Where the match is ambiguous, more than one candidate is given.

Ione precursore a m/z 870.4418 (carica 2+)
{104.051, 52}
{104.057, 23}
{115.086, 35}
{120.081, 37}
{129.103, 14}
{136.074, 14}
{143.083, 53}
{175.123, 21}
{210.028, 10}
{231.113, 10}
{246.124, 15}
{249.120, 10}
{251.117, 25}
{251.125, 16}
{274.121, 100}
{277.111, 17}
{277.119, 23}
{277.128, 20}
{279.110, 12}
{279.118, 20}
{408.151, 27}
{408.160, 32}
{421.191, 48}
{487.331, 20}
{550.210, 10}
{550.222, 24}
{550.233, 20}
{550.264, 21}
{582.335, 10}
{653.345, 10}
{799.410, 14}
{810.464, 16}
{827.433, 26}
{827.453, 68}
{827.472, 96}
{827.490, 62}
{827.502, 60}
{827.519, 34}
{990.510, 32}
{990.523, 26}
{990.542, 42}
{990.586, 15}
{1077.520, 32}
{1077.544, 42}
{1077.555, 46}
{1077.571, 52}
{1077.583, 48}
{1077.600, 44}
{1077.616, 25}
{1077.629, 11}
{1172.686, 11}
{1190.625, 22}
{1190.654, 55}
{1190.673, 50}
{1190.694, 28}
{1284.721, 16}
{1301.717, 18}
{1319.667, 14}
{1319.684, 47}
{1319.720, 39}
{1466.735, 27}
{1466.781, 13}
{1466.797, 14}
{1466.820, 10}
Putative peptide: [Carbamyl]-VMFELSYPNEKIAR (highly likely, 85%)
Mods: carbamylation on the N-terminus; Calculated monoisotopic mass: 1738.8712 Da; Explained intensity: 39%; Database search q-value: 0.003; Organism: Streptomyces globisporus; Residues the ladder does not order: P8-E10, K11-R14
Fragment assignments:
104.051 → immonium M
115.086 → a1
120.081 → immonium F
136.074 → immonium Y
143.083 → b1
246.124 → a2
274.121 → b2
408.160 → internal MFE
421.191 → b3
487.331 → y4
550.233 → b4
799.410 → y13++
827.472 → y7
990.542 → y8
1077.571 → y9
1190.654 → y10
1319.684 → y11
1466.781 → y12

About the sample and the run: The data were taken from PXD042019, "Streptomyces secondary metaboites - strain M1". Biological source: Streptomyces globisporus. Experimental condition: strain: M1 (rhizosphere isolate); material: mycelium (intracellular proteins); time: 3 days; extract: tryptic/Lys-C peptides of TCA-precipitated protein. Proteins were cut into peptides with trypsin. Instrument: TripleTOF 5600.